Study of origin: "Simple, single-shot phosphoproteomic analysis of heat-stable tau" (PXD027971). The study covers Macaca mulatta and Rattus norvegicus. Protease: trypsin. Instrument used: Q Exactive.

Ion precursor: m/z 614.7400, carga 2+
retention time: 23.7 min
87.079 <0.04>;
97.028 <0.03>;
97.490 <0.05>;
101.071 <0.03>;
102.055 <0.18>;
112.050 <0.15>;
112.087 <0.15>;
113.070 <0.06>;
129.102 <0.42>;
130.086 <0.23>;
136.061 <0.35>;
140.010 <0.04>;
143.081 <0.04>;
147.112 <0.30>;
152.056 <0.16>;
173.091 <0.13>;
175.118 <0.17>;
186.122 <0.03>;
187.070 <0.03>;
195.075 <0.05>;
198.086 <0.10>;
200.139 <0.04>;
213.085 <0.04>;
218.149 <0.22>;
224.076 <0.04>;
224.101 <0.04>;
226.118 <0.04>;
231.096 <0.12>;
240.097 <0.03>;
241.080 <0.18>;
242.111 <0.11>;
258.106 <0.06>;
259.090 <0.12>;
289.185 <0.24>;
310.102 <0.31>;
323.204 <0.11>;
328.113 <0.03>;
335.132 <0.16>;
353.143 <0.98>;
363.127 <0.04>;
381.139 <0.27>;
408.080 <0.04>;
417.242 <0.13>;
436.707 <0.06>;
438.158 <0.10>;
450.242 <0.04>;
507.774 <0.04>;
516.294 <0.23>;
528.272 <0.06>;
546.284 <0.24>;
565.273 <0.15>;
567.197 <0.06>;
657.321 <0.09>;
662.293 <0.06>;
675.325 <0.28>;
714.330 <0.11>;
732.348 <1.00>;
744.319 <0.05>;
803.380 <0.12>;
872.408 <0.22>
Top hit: EES[Phospho]AGEEQAAK (prob. 0.99)
Mods: phosphorylation on S3 | Formula: C45H74N13O25P | Monoisotopic mass: 1227.4656 Da | Precursor error: -0.2 ppm | Backbone bonds with an ion: 9 of 10 | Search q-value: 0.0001 | From protein: Neurofilament light polypeptide (Nefl, P19527) | Taxon: Rattus norvegicus
Matched peaks: y1 147.11 | y2 218.15 | y3 289.19 | y4 417.24 | y5 546.28 | y6 675.33 | y7 732.35 | y8 803.38 | b2 259.09 | y1-H2O 129.10 | y1-NH3 130.09 | y2-H2O 200.14 | y5-H2O 528.27 | y6-H2O 657.32 | y7-H2O 714.33 | y9-H3PO4 872.41 | y9-H3PO4++ 436.71 | b2-H2O 241.08 | b3-H3PO4 328.11 | b3-H2O 408.08 | a1 102.06 | a2 231.10 | int(AA) 143.08 | int(GE) 187.07 | int(EQ-H2O) 240.10 | int(EQ) 258.11 | imm. Q 101.07